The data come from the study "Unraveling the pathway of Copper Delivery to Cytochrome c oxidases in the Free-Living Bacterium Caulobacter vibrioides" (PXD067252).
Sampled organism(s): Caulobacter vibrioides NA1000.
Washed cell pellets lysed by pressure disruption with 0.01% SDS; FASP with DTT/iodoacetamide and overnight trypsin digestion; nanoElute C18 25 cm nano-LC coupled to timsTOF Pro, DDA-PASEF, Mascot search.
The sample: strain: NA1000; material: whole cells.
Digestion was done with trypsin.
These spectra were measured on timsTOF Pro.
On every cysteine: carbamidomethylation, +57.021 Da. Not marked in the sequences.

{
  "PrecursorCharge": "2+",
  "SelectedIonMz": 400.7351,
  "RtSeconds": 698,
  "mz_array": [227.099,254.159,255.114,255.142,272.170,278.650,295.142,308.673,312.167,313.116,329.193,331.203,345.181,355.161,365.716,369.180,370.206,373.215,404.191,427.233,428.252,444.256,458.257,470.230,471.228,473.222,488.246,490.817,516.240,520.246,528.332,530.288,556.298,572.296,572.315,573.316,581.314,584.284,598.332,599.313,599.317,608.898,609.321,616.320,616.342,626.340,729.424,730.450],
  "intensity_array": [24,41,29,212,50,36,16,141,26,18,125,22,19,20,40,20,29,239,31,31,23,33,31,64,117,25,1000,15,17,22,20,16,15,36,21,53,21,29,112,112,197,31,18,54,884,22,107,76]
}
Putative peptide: ALKDTPR
Confidence: 99%
Lower-ranked matches: none
Formula: C34H61N11O11; Calculated monoisotopic mass: 799.4552 Da; Precursor error: +0.6 ppm; Explained intensity: 73%; Bonds covered: 6 of 6; Species: Caulobacter vibrioides; Precursor neutral mass: 799.456 Da; Residues whose order the peaks leave open: none
Peak identities: y2-18 at 254.159, y2-17 at 255.142, y2 at 272.170, y5^2 at 308.673, y3 at 373.215, b4 at 428.252, internal LKDT at 458.257, y4-18 at 470.230, y4-17 at 471.228, y4 at 488.246, y5-18 at 598.332, y5-17 at 599.313, b6-17 at 609.321, y5 at 616.342, b6 at 626.340, y6 at 729.424